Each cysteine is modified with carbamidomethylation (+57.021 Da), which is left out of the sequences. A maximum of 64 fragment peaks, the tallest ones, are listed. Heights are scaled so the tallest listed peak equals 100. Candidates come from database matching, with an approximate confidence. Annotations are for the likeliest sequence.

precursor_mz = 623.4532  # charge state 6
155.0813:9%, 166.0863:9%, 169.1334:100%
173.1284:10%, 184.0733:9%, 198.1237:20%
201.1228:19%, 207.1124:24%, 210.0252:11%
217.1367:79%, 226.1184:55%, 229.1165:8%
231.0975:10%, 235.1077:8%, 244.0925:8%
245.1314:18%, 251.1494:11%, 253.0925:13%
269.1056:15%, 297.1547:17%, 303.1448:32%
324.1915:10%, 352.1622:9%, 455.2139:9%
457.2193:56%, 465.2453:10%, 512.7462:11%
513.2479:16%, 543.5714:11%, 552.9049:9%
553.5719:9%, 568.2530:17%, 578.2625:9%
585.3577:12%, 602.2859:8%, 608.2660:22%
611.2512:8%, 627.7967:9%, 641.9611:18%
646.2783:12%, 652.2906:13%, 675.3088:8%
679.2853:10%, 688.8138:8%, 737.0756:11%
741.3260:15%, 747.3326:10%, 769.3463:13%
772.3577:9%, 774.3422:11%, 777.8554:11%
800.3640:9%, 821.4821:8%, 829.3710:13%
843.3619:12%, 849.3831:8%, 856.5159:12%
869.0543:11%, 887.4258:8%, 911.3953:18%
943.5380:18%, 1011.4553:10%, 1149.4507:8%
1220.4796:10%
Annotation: 166.0863 [y1], 217.1367 [a2], 229.1165 [y4++], 245.1314 [b2], 297.1547 [int(PQA)], 303.1448 [y2], 352.1622 [int(VHD)], 457.2193 [y4], 465.2453 [int(HDVL)], 568.2530 [y5-H2O], 679.2853 [y11++], 829.3710 [y7], 849.3831 [b15-NH3++], 869.0543 [y22+++], 911.3953 [y15++], 1011.4553 [y17++], 1149.4507 [y9], 1220.4796 [y10]
ID: IMPQASFDQLHMVSETVHDVLHACCKDEPGHF (probable)
Elemental formula: C161H243N45O50S4; Monoisotopic mass: 3734.6738 Da; Precursor error: +0.5 ppm; Explained intensity: 34%; Cleavages seen: 11 of 31; Measured neutral mass: 3734.676 Da; Peptide ends: one end was not made by the enzyme; Order taken from the database: I1-M2, P3-L10, H11-E15, T16-V17, H18-L21, K26-E28, P29-G30

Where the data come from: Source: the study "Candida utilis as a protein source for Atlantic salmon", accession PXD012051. Derived from Salmo salar. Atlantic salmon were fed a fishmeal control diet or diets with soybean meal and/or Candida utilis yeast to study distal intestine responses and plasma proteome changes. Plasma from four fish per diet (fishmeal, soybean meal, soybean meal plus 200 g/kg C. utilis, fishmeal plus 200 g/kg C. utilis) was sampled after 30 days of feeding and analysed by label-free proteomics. Experimental condition: material: blood plasma. The proteins were cleaved with trypsin. Spectra from Q Exactive.